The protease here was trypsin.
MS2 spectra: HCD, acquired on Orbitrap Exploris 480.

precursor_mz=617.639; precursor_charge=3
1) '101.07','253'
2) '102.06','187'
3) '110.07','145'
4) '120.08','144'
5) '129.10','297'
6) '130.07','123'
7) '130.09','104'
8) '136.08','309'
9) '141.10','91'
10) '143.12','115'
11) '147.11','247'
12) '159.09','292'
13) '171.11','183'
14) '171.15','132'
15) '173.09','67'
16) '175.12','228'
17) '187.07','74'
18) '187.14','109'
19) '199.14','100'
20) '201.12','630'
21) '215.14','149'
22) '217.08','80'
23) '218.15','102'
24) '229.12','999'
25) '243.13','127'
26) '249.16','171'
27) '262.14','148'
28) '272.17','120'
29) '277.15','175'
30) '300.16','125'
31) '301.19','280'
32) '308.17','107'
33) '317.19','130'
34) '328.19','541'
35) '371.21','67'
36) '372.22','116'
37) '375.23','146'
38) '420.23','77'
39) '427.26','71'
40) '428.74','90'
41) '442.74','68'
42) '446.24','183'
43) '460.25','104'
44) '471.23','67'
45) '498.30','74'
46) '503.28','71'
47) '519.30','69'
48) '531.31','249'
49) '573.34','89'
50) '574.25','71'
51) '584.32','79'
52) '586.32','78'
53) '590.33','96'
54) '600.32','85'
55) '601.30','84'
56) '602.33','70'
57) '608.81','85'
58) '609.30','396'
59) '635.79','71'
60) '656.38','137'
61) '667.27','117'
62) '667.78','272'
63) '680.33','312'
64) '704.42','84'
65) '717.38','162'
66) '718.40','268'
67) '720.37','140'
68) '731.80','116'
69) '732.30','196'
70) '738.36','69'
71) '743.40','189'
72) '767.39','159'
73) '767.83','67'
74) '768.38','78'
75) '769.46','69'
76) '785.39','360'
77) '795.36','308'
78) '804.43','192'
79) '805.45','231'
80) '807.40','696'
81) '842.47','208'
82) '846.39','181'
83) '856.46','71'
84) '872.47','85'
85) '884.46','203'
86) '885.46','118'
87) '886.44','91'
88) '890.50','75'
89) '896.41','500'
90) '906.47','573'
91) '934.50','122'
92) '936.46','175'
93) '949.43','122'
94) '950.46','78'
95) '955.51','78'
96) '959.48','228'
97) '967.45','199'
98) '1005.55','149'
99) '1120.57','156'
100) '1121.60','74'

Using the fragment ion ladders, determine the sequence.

The precursor m/z of 617.639 at charge 3+ translates to a neutral mass of 1849.895 Da.

The y ions, taken from the C-terminus, build up from water plus a proton (19.018):
y1 175.12: +156.10 = R
y3 317.19: +142.07 = perhaps A + A
y4 446.24: +129.05 = E
y5 609.30: +163.06 = Y
y6 680.33: +71.03 = A
y7 795.36: +115.03 = D
y8 896.41: +101.05 = T
y9 967.45: +71.04 = A
Taking the last y ion from MH+ leaves 883.45 = an open gap

b ions, from the N-terminus, starting at a proton (1.007):
b2 171.11: +170.10 = a gap that fits A + V, or G + L/I (order open)
b3 308.17: +137.06 = H
b4 471.23: +163.06 = Y
b5 584.32: +113.09 = L/I
b7 785.39: +201.07 = a gap that fits N + S (order open)
b8 884.46: +99.07 = V
b9 955.51: +71.05 = A

That gives [170.10]HYL[201.07]VATDAYE[142.07]R; these steps do not settle the rest. Read L as L or I.

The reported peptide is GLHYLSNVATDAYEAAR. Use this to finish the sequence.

The gap of 170.10 is GL, calculated 170.106.
The gap of 201.07 is SN, calculated 201.075.
The gap of 142.07 is AA, calculated 142.074.
Total: 1849.896 Da calculated, 1849.895 Da from the precursor.

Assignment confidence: firm
What each peak is: 102.06 (imm(E)), 110.07 (imm(H)), 136.08 (imm(Y)), 143.12 (a2), 171.11 (b2), 175.12 (y1), 300.16 (y3-NH3), 308.17 (b3), 317.19 (y3), 442.74 (b8(2+)), 446.24 (y4), 471.23 (b4), 584.32 (b5), 609.30 (y5), 680.33 (y6), 767.39 (b7-H2O), 768.38 (b7-NH3), 785.39 (b7), 795.36 (y7), 884.46 (b8), 896.41 (y8), 949.43 (y9-H2O), 955.51 (b9), 967.45 (y9)
Further peaks fit a co-eluting peptide: DLVVSM(+15.99)LNQAK [z=2] - 147.11 (y1), 218.15 (y2), 229.12 (b2), 328.19 (b3), 460.25 (y4), 573.34 (y5), 720.37 (y6), 807.40 (y7), 906.47 (y8)